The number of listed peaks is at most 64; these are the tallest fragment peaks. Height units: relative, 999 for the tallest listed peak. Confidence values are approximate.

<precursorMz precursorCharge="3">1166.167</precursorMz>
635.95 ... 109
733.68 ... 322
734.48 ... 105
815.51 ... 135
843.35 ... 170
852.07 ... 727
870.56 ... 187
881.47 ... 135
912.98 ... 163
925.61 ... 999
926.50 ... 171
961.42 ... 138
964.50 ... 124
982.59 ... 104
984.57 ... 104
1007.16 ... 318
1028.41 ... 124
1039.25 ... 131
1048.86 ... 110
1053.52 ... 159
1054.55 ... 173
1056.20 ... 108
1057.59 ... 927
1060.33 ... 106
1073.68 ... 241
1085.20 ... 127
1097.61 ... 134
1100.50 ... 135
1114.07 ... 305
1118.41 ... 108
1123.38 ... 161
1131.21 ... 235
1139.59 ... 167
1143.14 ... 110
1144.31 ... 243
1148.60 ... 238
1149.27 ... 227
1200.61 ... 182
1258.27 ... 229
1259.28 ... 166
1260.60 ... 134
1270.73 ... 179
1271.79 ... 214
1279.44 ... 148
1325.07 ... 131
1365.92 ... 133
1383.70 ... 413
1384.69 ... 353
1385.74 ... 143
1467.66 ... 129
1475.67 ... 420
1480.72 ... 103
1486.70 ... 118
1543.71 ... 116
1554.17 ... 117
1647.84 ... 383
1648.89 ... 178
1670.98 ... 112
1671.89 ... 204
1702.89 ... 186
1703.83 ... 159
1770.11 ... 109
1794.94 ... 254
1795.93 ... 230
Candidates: {"[Gln->pyro-Glu]-QTFSGHESDINAITYFPNGYAFATGSDDATC[Carbamidomethyl]R": 0.90}
Mods: cyclisation to pyroglutamate on the N-terminus and carbamidomethylation on C31; Formula: C152H214N40O54S; Intensity explained: 50%; Backbone bonds with an ion: 10 of 31; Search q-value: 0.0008
Peak assignments: b12++ (635.95); y16++ (852.07); y8 (881.47); y17++ (925.61); y9-H2O (964.50); y9 (982.59); y18++ (1007.16); y10 (1053.52); y19++ (1057.59); b21++ (1149.27); y11 (1200.61); b23++ (1258.27); b12 (1270.73); y12 (1271.79); b13 (1383.70); b13 13C (1384.69); b15 (1647.84); b15 13C (1648.89); y16 (1702.89); y16 13C (1703.83); b16 (1794.94); b16 13C (1795.93)

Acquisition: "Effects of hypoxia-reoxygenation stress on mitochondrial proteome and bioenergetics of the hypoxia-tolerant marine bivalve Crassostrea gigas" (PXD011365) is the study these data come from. The biological material was derived from Magallana gigas. Proteins were subjected to digestion with trypsin. Fragmentation method: CID. Fragments were measured at unit resolution, so match them within 0.5 m/z.